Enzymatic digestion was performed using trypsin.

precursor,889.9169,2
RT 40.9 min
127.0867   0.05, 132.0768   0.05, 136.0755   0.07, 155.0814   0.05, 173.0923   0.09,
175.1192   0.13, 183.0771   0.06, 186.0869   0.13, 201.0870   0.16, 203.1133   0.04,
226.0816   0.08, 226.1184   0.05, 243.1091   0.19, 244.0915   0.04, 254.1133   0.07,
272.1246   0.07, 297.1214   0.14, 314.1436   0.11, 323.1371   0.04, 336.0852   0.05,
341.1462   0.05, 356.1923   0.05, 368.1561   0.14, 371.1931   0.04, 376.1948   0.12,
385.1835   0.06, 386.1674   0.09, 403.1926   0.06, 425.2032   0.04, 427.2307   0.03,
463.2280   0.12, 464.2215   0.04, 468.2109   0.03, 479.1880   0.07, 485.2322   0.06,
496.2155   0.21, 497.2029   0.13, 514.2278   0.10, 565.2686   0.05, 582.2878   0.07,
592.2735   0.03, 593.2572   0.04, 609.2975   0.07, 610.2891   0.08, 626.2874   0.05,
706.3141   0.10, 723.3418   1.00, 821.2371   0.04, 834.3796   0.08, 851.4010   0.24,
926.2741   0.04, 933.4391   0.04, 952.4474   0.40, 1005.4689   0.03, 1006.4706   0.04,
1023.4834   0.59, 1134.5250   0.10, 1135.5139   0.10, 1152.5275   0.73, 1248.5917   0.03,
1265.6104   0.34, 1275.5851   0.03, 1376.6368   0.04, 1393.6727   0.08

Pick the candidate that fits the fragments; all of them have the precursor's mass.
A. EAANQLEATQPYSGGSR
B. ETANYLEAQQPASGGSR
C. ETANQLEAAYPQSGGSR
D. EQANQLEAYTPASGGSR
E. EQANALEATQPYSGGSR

Option A.

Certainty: very strong
Interpreted peaks:
175.12: y1
376.19: y4
463.23: y5
626.29: y6
723.34: y7
851.40: y8
952.45: y9
1023.48: y10
1152.53: y11
1265.61: y12
1393.67: y13
201.09: b2
272.12: b3
386.17: b4
514.23: b5
706.31: y7-NH3
834.38: y8-NH3
468.21: y9-NH3^2
1005.47: y10-H2O
1134.53: y11-H2O
1248.59: y12-NH3
1376.64: y13-NH3
183.08: b2-H2O
254.11: b3-H2O
368.16: b4-H2O
496.22: b5-H2O
497.20: b5-NH3
609.30: b6-H2O
610.29: b6-NH3
173.09: a2
186.09: internal AN
226.12: internal QP
243.11: internal NQ
314.14: internal ANQ
356.19: internal NQL
371.19: internal QLE
385.18: internal AANQ
427.23: internal ANQL
485.23: internal NQLE
136.08: imm. Y
1006.47: y10-H2O 13C